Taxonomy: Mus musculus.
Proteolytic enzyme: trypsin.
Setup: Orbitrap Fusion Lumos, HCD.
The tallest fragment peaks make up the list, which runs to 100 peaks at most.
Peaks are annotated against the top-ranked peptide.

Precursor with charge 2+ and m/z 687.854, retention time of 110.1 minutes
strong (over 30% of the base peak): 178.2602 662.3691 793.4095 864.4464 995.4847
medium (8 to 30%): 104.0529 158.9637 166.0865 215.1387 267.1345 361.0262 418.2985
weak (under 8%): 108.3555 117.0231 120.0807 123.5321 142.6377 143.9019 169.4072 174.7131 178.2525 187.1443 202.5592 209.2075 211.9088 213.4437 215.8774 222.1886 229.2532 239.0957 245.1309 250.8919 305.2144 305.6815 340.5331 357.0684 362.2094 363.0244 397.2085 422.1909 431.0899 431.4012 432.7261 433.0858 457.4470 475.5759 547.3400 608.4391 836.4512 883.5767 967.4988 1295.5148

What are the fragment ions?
{"166.0865": "y1 +F", "267.1345": "y2 +T", "418.2985": "b1 +[+304.2071]-I", "547.3400": "b2 +E", "662.3691": "b3 +D", "793.4095": "b4 +M", "864.4464": "b5 +A", "995.4847": "b6 +M", "362.2094": "y3-H2O", "836.4512": "a5", "967.4988": "a6", "187.1443": "internal-LT-CO", "215.1387": "internal-LT", "245.1309": "internal-ML", "104.0529": "immonium M", "120.0807": "immonium F", "305.2144": "intact tag"}

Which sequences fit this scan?
[+304.2071]-IEDMAMLTF (confidence 99%)

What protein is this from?
Myosin-6 (Myh6, Q02566), residues 87 to 95 (other genes whose proteins hold it: 1).